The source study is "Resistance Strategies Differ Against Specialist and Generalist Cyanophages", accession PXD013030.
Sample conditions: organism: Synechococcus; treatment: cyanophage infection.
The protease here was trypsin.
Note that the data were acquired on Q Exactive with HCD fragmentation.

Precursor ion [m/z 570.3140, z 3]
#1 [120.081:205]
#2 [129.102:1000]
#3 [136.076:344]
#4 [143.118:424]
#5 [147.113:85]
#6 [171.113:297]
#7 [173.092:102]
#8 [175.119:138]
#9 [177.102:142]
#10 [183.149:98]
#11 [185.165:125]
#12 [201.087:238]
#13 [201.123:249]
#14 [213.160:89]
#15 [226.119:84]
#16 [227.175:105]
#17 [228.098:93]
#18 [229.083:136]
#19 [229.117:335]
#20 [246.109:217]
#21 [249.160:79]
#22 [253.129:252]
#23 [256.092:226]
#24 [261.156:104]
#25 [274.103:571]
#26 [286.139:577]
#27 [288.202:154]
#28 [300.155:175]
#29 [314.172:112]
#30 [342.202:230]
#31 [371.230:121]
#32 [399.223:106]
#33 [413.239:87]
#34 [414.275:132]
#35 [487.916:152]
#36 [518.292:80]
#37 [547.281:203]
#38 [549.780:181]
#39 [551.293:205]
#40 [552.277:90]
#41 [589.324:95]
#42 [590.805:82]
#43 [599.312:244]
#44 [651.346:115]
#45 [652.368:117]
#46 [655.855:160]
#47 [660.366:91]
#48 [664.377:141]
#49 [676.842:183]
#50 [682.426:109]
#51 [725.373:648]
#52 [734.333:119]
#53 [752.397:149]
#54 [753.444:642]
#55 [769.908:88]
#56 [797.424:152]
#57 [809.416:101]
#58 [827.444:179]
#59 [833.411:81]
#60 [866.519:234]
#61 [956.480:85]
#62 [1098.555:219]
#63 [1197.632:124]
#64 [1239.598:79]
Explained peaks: 261.156: y_2 | 547.281: y_5 | 660.366: y_6 | 797.424: y_7 | 1098.555: y_10 | 549.780: y_10++ | 1197.632: y_11 | 599.312: y_11++ | 655.855: y_12++ | 769.908: y_14++ | 171.113: b_2 | 286.139: b_3 | 399.223: b_4 | 590.805: y_11-NH3++ | 143.118: a_2 | 371.230: a_4 | 300.155: ADL internal | 342.202: DLL internal | 413.239: ADLL internal
Rank 1: VADLLVSDVHITANKN, probability 0.99
Modifications: none; Elemental formula: C74H125N21O25; Mass error: +2.7 ppm; Share of listed intensity explained: 29%; Cleavages seen: 9 of 15; Specificity: one end was not made by the enzyme; Order not fixed by the main ion series: V1-A2, S7-V9, T12-N14, K15-N16